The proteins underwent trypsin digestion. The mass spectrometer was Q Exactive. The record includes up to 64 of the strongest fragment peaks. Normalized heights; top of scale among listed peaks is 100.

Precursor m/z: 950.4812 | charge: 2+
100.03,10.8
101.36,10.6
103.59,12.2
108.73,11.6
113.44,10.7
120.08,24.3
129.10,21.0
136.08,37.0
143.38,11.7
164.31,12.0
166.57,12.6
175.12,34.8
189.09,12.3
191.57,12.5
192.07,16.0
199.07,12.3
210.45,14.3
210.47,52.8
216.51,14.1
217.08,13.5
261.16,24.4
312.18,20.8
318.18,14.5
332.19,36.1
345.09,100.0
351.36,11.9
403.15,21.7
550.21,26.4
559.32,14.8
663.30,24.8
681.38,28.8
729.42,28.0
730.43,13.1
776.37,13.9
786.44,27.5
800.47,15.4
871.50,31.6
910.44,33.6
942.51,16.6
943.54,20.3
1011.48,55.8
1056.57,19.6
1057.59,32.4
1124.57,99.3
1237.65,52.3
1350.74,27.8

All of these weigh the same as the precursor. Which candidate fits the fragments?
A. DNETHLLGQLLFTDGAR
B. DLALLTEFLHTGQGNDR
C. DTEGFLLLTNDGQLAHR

Candidate C, DTEGFLLLTNDGQLAHR. A count of matched b and y ions gives 1 for A, 1 for B and 13 for C.

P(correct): 99%
Peak annotations: y1+ = 175.12 | y2+ = 312.18 | y6+ = 681.38 | y8+ = 910.44 | y9+ = 1011.48 | y10+ = 1124.57 | y11+ = 1237.65 | y12+ = 1350.74 | b2+ = 217.08 | b4+ = 403.15 | b5+ = 550.21 | b6+ = 663.30 | b7+ = 776.37 | b2-H2O+ = 199.07 | a2+ = 189.09 | int. FL = 261.16 | int. GFL = 318.18 | imm(F) = 120.08